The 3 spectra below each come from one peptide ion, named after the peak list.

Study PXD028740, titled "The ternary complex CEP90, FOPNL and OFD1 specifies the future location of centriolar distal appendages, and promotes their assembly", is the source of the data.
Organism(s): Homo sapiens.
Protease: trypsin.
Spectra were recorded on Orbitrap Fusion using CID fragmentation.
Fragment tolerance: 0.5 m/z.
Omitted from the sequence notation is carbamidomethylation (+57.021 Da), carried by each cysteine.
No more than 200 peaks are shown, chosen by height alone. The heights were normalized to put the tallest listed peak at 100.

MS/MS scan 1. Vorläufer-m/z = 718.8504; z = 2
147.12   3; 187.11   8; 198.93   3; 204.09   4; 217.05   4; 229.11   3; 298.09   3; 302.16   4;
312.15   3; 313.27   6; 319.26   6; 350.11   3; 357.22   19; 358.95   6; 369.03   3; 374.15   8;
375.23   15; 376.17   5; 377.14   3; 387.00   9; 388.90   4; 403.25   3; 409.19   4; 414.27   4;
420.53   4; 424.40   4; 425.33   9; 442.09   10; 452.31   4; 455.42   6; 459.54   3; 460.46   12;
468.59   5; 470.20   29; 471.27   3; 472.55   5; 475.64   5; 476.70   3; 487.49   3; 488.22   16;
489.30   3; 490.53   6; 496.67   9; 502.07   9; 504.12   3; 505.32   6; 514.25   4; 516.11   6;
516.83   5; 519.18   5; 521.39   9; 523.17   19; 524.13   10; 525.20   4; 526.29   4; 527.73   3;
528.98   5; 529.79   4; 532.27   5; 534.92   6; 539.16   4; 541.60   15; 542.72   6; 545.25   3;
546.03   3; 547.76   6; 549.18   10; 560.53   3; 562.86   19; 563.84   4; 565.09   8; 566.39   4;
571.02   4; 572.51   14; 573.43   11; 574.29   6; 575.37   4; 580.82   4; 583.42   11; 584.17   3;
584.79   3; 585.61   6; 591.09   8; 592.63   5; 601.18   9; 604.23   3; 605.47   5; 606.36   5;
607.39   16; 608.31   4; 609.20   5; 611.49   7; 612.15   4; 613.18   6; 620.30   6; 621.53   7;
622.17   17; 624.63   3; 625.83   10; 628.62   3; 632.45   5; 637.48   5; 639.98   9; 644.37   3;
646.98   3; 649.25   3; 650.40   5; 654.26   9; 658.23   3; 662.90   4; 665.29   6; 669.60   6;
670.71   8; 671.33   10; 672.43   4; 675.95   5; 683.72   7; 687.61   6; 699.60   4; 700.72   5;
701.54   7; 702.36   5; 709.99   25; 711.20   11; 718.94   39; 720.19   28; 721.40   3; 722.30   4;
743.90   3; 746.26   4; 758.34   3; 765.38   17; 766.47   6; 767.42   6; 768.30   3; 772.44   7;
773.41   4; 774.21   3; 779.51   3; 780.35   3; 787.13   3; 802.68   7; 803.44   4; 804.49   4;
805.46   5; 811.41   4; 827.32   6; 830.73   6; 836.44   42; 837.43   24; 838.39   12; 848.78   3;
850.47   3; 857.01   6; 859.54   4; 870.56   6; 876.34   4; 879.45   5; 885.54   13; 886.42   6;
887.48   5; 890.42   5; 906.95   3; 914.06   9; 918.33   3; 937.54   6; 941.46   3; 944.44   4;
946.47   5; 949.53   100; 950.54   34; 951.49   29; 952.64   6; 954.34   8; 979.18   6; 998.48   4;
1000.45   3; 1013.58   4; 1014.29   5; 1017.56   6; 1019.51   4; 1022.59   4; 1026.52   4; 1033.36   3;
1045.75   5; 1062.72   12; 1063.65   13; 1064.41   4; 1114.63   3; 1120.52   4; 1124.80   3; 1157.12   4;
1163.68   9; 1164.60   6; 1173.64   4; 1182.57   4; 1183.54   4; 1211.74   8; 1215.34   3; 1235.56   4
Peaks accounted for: y9 949.53, y8 836.44, y9 iso1 950.54, b5-H2O 470.20, prec-H2O 2+ 709.99, y8 iso1 837.43, b4-H2O 357.22, y7 765.38, b5 488.22, b4 375.23, b10 1063.65, y10 1062.72, b6-H2O 583.42, y11 1163.68, y5 521.39, y12 2+ 639.98, y11 iso1 1164.60, y7 iso1 766.47, b4 iso1 376.17, y6 650.40, b11 1120.52, b5-H2O iso1 471.27, y1 147.12, b5 iso1 489.30
ID: GTDTILADEM[Oxidation]GLGK (99%)
Precursor error: -0.1 ppm; Bond coverage: 11 of 13

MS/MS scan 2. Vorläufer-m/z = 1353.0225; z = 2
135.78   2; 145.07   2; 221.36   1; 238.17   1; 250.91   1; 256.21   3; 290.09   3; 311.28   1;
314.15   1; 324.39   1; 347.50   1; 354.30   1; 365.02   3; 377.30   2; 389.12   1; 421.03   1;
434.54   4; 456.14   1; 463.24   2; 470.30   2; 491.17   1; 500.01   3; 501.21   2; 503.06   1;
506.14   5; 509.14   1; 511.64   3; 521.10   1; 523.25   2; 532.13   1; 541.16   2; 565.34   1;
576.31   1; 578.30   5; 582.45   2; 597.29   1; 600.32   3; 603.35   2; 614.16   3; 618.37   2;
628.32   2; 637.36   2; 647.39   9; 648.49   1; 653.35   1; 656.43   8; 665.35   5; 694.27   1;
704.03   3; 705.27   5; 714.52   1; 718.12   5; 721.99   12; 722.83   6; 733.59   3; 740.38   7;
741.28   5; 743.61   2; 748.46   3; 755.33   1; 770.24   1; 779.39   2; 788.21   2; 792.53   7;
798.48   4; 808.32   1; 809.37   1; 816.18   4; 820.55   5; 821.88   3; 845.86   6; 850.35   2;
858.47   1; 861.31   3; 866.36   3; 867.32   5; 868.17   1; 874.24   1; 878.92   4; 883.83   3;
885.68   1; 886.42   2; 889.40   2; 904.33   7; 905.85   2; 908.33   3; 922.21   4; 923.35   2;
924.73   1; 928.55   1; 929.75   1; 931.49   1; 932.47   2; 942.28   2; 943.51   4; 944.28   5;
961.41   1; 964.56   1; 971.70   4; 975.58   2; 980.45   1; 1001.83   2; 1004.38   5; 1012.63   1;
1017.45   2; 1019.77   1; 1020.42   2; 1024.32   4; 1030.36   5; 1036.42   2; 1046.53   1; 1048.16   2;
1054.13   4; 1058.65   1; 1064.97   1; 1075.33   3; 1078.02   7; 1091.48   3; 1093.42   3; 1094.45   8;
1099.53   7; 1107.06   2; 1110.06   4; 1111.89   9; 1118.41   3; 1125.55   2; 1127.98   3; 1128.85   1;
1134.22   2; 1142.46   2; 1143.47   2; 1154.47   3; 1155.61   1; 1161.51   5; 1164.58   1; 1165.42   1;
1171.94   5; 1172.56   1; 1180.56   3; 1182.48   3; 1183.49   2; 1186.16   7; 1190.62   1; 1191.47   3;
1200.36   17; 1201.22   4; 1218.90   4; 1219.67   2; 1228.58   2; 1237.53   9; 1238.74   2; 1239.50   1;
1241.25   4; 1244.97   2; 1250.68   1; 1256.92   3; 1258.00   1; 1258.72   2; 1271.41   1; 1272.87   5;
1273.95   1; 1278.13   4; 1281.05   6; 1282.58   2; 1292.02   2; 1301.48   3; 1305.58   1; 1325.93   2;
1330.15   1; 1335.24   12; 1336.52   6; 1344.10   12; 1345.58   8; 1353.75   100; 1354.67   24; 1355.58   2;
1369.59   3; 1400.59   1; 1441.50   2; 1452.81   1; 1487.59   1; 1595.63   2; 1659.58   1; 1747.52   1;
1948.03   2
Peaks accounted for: b15-H2O or b29 2+ 1200.36, prec-H2O 2+ 1344.10, y16 1237.53, b9 740.38, y31 2+ 1281.05, b14 1161.51, b4 365.02, y7 614.16, b3-H2O 290.09, y14 1093.42, y15 1180.56, y5 470.30, b2 145.07, y13 1036.42, b11-H2O 942.28, a11 932.47, b6-H2O 491.17, y7-NH3 597.29, b6 509.14, y12-H2O 961.41, y9 808.32, y17 1400.59, y18 1487.59, b8 653.35, b16 1305.58
ID: GSYGSGGSSYGSGGGSYGSGGGGGGHGSYGSGS (90%)
Precursor error: +0.4 ppm; Bond coverage: 15 of 32; Protein match: Keratin, type II cytoskeletal 1 (KRT1, P04264); Position in protein: 550-582

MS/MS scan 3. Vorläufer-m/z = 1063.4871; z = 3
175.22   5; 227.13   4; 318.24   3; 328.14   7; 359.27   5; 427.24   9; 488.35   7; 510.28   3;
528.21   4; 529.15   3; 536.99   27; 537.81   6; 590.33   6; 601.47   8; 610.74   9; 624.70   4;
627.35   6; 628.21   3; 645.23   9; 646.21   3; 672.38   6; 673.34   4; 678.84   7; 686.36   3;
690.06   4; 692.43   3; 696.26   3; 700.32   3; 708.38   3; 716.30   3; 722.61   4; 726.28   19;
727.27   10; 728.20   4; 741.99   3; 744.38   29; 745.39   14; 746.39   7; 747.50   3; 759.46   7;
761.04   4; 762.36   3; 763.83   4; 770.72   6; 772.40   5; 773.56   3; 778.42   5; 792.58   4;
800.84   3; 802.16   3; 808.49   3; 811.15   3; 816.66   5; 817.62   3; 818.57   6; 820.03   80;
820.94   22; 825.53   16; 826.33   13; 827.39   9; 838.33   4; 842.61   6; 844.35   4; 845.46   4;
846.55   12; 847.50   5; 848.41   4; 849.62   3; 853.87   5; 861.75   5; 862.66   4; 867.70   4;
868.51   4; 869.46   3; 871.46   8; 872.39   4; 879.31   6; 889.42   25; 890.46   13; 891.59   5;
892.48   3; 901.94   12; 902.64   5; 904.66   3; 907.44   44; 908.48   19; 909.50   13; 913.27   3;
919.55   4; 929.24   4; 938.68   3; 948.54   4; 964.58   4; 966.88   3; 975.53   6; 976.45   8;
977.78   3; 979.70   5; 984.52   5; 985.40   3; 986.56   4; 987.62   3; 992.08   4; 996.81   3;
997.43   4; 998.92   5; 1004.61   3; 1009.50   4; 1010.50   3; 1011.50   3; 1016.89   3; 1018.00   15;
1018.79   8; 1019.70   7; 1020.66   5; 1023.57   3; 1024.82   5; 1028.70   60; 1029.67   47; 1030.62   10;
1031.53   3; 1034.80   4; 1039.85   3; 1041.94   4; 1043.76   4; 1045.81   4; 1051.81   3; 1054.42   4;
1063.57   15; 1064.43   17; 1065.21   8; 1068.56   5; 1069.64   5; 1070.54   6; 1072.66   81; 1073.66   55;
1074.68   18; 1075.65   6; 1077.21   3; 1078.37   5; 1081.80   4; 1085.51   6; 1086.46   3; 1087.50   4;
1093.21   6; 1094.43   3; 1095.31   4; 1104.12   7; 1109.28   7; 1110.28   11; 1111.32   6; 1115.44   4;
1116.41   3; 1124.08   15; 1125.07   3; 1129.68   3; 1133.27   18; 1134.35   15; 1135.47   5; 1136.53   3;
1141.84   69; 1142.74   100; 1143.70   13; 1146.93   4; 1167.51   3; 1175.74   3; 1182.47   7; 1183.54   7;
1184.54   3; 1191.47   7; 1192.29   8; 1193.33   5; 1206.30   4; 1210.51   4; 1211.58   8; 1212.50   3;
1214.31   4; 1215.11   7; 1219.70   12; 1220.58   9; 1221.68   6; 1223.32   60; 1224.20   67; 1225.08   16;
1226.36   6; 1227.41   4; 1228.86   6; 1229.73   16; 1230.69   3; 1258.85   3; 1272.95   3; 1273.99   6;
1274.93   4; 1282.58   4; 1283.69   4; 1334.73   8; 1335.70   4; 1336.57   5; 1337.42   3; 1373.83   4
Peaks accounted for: y10 1072.66, y21 2+ 1141.84, y19 2+ 1028.70, y22 2+ 1223.32, y10 iso1 1073.66, b8 907.44, b7 744.38, y10 2+ 536.99, b8-H2O 889.42, b8 iso1 908.48, b7-H2O 726.28, b7 iso1 745.39, b8-H2O iso1 890.46, y11 1219.70, y8 846.55, b7-H2O iso1 727.27, b6 645.23, y11 iso1 1220.58, y5 601.47, y12 1334.73, y7 759.46, y9 975.53, y6 672.38, y8 iso1 847.50, y3 359.27, y1 175.22, y12 iso1 1335.70, b6 iso1 646.21, b3 318.24
ID: SETPTEVYPEPSTSTTM[Oxidation]DFPESSAIEALR (98%)
Precursor error: +0.1 ppm; Bond coverage: 15 of 28; Protein match: Protein SON (SON, P18583); Position in protein: 310-338